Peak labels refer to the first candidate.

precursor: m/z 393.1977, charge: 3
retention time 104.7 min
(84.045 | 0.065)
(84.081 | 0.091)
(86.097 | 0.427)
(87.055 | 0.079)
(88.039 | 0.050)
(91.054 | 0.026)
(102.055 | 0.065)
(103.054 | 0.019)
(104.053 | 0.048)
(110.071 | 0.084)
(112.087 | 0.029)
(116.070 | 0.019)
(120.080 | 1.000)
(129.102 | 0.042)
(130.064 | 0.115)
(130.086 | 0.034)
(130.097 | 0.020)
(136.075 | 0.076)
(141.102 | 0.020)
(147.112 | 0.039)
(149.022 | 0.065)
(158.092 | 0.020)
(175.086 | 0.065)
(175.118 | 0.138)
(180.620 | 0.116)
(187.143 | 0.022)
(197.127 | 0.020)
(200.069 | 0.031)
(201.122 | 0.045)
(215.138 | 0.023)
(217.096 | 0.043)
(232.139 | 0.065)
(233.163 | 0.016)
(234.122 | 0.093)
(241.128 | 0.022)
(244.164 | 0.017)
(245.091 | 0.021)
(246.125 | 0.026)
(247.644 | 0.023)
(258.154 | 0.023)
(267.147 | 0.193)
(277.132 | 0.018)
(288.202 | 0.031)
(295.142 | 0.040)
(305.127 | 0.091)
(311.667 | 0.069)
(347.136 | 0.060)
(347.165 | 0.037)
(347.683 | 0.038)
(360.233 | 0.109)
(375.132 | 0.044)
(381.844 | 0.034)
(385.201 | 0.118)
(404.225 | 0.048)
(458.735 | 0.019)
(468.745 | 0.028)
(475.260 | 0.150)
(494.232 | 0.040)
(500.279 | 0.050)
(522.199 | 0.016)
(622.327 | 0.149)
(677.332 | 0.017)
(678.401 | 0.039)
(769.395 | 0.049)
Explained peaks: 147.112 = y(1), 360.233 = y(3), 180.620 = y(3)++, 475.260 = y(4), 622.327 = y(5), 311.667 = y(5)++, 769.395 = y(6), 385.201 = y(6)++, 458.735 = y(7)++, 129.102 = y(1)-H2O, 130.086 = y(1)-NH3, 245.091 = b(2)-NH3, 87.055 = a(1), 234.122 = a(2), 267.147 = FF-CO internal, 295.142 = FF internal, 84.081 = Imm-K-NH3, 88.039 = Imm-D, 112.087 = Imm-R-NH3, 120.080 = Imm-F
Matches:
1. NFFFFDGRK, confident, 99%
Molecular formula: C58H76N14O13; Precursor mass error: -0.3 ppm; Organism: Sparus aurata; Precursor neutral mass: 1176.571 Da

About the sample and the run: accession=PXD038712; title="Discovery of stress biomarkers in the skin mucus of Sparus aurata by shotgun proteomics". The sample under study is from Sparus aurata. Conditions of this sample: material: skin mucus; treatment: hypoxia. Protein digestion was performed with trypsin. For these measurements the instrument was Q Exactive.